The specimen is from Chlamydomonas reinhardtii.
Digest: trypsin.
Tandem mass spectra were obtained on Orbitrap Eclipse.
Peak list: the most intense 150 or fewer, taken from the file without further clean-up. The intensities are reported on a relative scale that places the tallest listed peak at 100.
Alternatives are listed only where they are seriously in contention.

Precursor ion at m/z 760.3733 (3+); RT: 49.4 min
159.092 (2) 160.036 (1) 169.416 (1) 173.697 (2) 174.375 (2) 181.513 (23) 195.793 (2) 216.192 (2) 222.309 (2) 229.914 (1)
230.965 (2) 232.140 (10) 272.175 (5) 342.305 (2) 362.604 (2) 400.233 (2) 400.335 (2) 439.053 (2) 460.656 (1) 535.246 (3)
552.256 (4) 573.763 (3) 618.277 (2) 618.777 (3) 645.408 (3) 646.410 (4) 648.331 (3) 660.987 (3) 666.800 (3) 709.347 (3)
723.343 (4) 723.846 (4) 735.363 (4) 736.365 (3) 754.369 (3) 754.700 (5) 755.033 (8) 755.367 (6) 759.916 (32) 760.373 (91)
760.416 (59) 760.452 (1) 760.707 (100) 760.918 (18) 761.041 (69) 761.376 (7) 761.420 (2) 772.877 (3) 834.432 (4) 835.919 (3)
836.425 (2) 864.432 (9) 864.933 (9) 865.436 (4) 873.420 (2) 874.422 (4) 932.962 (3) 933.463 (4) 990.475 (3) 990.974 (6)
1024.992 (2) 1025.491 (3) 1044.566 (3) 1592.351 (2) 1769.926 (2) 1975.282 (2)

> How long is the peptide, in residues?
A total of 20 residues.

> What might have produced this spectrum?
WLDHGPERDEPLVSISTDGR
ID confidence: very strong, 99%

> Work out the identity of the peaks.
immonium W = 159.09, y2+ = 232.14, a2+ = 272.18, y5+ = 535.25, b4+ = 552.26, b10++ = 618.28, b10++ iso1 = 618.78, y6+ = 648.33, b11++ = 666.80, b12++ = 723.34, b12++ iso1 = 723.85, y7+ = 735.36, y7+ iso1 = 736.37, precursor-H2O+++ = 754.37, precursor-NH3+++ = 754.70, precursor-NH3+++ iso1 = 755.03, precursor-NH3+++ iso2 = 755.37, precursor+++ = 760.37, precursor+++ iso1 = 760.71, precursor+++ iso2 = 761.04, precursor+++ iso3 = 761.38, b13++ = 772.88, y8+ = 834.43, y15++ = 835.92, y15++ iso1 = 836.43, y16++ = 864.43, y16++ iso1 = 864.93, y16++ iso2 = 865.44, y17++ = 932.96, y17++ iso1 = 933.46, y18++ = 990.48, y18++ iso1 = 990.97, y10+ = 1044.57